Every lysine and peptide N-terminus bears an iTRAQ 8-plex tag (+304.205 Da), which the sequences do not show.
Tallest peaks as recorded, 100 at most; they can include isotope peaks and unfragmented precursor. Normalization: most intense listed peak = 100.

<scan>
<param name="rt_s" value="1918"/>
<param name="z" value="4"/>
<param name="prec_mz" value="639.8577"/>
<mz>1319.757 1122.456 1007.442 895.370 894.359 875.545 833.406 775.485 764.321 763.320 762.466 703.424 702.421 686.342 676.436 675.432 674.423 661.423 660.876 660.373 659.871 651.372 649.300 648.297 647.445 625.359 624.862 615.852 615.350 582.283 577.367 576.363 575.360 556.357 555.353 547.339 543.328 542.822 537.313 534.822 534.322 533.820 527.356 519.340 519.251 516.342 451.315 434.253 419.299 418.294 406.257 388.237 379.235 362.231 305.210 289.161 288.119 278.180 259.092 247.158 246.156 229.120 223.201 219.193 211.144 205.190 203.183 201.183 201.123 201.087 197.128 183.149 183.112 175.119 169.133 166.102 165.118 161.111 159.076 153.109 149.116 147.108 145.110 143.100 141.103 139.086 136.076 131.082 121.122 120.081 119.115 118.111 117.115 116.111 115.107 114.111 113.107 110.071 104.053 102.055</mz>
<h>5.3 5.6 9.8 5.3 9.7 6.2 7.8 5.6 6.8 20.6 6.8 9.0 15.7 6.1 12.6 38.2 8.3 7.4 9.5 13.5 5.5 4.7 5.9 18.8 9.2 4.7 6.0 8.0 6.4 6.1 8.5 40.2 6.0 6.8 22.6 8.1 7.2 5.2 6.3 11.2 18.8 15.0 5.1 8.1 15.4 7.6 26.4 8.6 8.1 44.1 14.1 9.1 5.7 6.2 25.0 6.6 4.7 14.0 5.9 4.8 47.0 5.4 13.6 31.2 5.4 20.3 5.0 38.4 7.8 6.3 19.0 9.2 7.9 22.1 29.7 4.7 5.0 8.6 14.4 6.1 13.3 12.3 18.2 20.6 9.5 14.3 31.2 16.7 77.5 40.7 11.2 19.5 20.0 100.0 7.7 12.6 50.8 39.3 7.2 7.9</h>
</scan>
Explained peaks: imm. E = 102.055 | imm. M = 104.053 | reporter ion = 113.107 | reporter ion = 114.111 | reporter ion = 115.107 | reporter ion = 116.111 | reporter ion = 117.115 | reporter ion = 118.111 | reporter ion = 119.115 | reporter ion = 121.122 | y1 = 175.119 | y2 = 246.156 | y2 iso1 = 247.158 | internal EGT = 288.119 | whole tag = 305.210 | b1 = 406.257 | y5 = 519.251 | b2 = 519.340 | b3 = 576.363 | b3 iso1 = 577.367 | y6 = 648.297 | y6 iso1 = 649.300 | b7(2+) = 661.423 | b4 = 675.432 | b4 iso1 = 676.436 | internal TKLD = 762.466 | y7 = 763.320 | y7 iso1 = 764.321 | b9(2+) = 775.485 | y8 = 894.359 | y8 iso1 = 895.370 | y9 = 1007.442 | y10 = 1122.456
Likeliest peptide: TIGVITKLDLMDEGTDAR
Match confidence: 99%
Chemical formula: C96[13C]14H190N28[15N]2O36S
Calculated mass: 2555.4090 Da
Precursor error: -2.9 ppm
Intensity explained: 44%
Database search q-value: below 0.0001
Residues the ladder does not order: I5-K7, G14-D16

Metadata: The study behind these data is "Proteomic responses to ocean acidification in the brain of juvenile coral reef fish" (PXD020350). Origin (species): Acanthochromis polyacanthus. Conditions of this sample: material: whole brain; time: juvenile, 5 weeks old; extract: protein, tryptic peptides, SCX fractionated; mixed channels: control and elevated CO2 (short-term, long-term, inter-generational) for sensitive and tolerant parental phenotypes. Digestion was done with trypsin. MS instrument: Q Exactive HF.